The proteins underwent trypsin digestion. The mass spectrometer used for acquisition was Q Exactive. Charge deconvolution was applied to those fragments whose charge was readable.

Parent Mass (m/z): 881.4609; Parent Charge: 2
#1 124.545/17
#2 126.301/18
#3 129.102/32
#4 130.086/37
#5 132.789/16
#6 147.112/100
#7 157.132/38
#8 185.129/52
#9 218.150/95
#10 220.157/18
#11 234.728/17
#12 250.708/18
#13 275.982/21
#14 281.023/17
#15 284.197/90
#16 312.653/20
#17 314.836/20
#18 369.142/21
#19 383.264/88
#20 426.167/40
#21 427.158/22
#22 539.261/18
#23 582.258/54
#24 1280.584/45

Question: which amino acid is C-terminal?
K (lysine).

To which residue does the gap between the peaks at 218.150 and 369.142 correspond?
The spacing of 150.992 matches cysteine (C) with trioxidation, whose residue mass is 150.994.

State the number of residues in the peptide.
A total of 18 residues.

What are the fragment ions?
147.11,y1 +K
218.15,y2 +A
369.14,y3 +C(triox)
426.17,y4 +G
582.26,y6 +GV
1280.58,y13
185.13,b2 +AI
284.20,b3 +V
383.26,b4 +V
129.10,y1-18
130.09,y1-17
157.13,a2

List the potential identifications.
AIVVVGDKQGNVGVGC(triox)AK (prob. 90%)

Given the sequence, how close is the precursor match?
We calculate m/z 881.4618, so the error is -1.0 ppm.